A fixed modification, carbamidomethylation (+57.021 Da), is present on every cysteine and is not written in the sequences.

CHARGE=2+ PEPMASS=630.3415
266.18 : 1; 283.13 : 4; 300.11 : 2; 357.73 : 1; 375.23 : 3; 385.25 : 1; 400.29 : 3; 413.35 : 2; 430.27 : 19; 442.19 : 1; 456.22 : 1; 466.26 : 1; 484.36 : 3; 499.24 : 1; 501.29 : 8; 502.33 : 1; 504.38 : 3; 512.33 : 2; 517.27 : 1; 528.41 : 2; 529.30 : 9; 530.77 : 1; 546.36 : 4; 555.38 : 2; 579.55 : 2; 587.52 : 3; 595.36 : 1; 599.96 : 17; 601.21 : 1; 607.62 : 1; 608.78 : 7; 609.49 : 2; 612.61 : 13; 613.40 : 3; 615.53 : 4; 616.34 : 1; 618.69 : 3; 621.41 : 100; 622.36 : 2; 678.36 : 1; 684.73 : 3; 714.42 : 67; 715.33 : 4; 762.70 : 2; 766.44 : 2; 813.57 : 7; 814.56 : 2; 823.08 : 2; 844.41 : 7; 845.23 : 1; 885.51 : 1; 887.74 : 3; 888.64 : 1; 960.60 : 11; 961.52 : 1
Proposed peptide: QK[Carbamyl]FVPIEERA 55%; or [Carbamyl]-QKFVPIEERA 30%; or anything else 15%
The doubt is over which residue is modified.
Organism: Bacillus subtilis
Fragment matches for the leading candidate:
283.13	b2-NH3
375.23	y3
430.27	b3-NH3
504.38	y4
528.41	b4-H2O
529.30	b4-NH3
546.36	b4
621.41	prec-H2O++
714.42	y6
715.33	y6 iso1
813.57	y7
814.56	y7 iso1
960.60	y8
961.52	y8 iso1

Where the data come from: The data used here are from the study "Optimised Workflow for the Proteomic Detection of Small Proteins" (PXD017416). The biological material was derived from Bacillus subtilis subsp. subtilis str. 168. The sample: strain: 168 trp+; material: cells; extract: Lys-C digest; method: LTQ Orbitrap Elite, CID. Peptide fragmentation: CID. Fragments were measured at unit resolution, so match them within 0.5 m/z.